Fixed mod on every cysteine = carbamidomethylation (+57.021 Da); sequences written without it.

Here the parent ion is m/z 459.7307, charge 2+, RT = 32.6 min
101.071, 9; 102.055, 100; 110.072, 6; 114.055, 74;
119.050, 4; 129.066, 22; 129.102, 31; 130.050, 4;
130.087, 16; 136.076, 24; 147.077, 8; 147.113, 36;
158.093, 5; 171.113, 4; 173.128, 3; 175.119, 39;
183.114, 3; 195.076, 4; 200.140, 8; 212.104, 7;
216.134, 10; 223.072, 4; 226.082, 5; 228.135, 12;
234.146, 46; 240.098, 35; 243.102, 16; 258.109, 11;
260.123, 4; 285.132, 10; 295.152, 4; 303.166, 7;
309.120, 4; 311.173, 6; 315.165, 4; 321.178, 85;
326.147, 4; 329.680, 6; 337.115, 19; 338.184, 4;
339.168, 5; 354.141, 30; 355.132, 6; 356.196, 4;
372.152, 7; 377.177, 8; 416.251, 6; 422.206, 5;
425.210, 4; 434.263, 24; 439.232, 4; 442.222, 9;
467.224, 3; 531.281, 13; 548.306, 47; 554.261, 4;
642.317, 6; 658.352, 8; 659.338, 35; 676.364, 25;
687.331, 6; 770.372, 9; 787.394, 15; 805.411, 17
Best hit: (+42.01)-AEQNLSSK
Assignment confidence: very high
Modifications: acetylation on the N-terminus | Calculated mass: 917.4454 Da | Error: +1.5 ppm | Intensity explained: 72% | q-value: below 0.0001 | Protein match: Ornithine aminotransferase (101738901, A0A8R2ASW3) | Protein positions: 2-9 | Organism: Bombyx mori | Order taken from the database: none
Fragment annotation:
* 101.07 = immonium Q
* 102.06 = immonium E
* 114.06 = b1
* 129.10 = y1-H2O
* 130.09 = y1-NH3
* 147.11 = y1
* 200.14 = internal-NL-CO
* 216.13 = y2-H2O
* 228.14 = internal-NL
* 234.15 = y2
* 240.10 = internal-EQ-H2O
* 258.11 = internal-EQ
* 303.17 = y3-H2O
* 315.17 = internal-NLS
* 321.18 = y3
* 329.68 = y6-H2O 2+
* 354.14 = internal-EQN-H2O
* 356.20 = internal-QNL
* 372.15 = internal-EQN
* 416.25 = y4-H2O
* 434.26 = y4
* 531.28 = y5-NH3
* 548.31 = y5
* 658.35 = y6-H2O
* 659.34 = y6-NH3
* 676.36 = y6
* 787.39 = y7-H2O
* 805.41 = y7

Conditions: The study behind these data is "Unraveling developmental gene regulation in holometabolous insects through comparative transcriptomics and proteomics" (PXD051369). This one is from Bombyx mori. Sample details: material: whole animal; time: pupa, day 3 post-pupation; stage: pupa. Digested with trypsin. Recorded with HCD fragmentation (instrument: Orbitrap Exploris 480).